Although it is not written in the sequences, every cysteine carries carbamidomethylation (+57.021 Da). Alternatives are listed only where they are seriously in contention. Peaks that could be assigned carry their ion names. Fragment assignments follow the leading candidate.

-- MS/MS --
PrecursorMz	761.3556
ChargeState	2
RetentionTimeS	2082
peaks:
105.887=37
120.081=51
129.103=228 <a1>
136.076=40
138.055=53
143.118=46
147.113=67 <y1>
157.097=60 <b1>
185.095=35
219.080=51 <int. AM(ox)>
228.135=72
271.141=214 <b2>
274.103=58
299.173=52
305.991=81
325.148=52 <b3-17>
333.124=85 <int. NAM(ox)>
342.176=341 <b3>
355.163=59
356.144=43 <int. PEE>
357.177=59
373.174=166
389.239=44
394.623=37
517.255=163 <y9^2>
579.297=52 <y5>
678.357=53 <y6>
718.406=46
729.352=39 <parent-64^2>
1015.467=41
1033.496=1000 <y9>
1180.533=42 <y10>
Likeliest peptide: (carb)-LNAM(ox)PEEVCSGKK (0.85)
PTMs: carbamylation on the N-terminus and oxidation on M4; Theoretical neutral mass: 1520.6963 Da; Backbone bonds with an ion: 7 of 12; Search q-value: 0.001; Protein's organism: Clostridioides difficile; Residues whose order the peaks leave open: P5-E7, C9-K12

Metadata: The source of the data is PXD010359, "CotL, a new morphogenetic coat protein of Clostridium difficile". Material from Clostridioides difficile 630 was analysed. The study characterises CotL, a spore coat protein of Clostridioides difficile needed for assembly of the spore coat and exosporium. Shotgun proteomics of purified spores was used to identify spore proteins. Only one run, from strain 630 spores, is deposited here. Conditions of this sample: strain: 630; material: spores; extract: total spore proteins, urea 8 M. Protein digestion was performed with trypsin. Instrument: Q Exactive HF, HCD.